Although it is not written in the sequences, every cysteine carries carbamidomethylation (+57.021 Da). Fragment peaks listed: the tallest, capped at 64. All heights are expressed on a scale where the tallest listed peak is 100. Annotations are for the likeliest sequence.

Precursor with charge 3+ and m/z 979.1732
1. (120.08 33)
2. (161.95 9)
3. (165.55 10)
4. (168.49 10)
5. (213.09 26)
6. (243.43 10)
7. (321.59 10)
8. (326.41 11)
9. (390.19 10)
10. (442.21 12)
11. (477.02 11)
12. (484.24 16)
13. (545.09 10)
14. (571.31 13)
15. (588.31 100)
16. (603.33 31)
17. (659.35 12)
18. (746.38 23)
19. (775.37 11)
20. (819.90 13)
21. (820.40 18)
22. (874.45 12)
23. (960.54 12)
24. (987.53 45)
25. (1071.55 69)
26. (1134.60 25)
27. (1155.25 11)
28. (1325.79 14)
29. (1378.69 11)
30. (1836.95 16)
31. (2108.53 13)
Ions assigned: y5 588.31 | y6 659.35 | y7 746.38 | y10 1071.55 | b5 603.33 | b8 874.45 | b9 987.53 | b10 1134.60 | b14++ 819.90 | internal PD 213.09 | internal PGTW 442.21 | internal PDISA 484.24 | imm. F 120.08 | b14++ isotope 820.40
Peptide candidates: {"REVFAPSSIFQDNFLIPDISAPGTWK": "90%"}
Elemental formula: C137H203N33O39; Monoisotopic mass: 2934.4916 Da; Mass error: +2.1 ppm; Matched intensity: 70%; Cleavages seen: 9 of 25; Measured neutral mass: 2934.498 Da

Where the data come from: Peptides were generated by digestion with trypsin. The instrument in this experiment was Q Exactive.